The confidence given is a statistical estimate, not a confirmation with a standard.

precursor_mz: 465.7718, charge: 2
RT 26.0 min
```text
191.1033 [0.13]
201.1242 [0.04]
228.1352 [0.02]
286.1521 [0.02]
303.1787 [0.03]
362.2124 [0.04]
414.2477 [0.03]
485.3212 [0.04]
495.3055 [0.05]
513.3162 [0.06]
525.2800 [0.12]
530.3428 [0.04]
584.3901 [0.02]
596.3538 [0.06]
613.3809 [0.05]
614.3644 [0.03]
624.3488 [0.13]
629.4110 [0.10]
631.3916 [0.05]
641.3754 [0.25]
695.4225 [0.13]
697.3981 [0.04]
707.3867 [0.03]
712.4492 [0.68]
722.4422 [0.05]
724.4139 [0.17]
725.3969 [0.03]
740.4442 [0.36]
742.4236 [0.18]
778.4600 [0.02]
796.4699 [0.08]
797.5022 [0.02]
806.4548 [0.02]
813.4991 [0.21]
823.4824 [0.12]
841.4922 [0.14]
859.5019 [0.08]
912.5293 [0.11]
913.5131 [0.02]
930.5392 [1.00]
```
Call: REKVQVTA, 99%
Molecular formula: C39H71N13O13
Mass error: -0.4 ppm
Intensity explained: 69%
Species: Homo sapiens
Precursor neutral mass: 929.529 Da
Residues the ladder does not order: R1-E2
Labelled peaks: 930.5392 is parent, 712.4492 is a6, 740.4442 is b6, 641.3754 is b5, 813.4991 is a7, 841.4922 is b7, 624.3488 is b5-NH3, 191.1033 is y2, 823.4824 is b7-H2O, 513.3162 is b4, 613.3809 is a5, 495.3055 is b4-H2O, 362.2124 is b6-NH3^2, 485.3212 is a4, 414.2477 is b3, 286.1521 is b2

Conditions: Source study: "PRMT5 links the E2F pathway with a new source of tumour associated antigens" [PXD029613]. The material is from Homo sapiens. Experimental condition: strain: HCT116; material: colon cancer cells. No protease was added before measurement. MS/MS acquired on Orbitrap Fusion Lumos.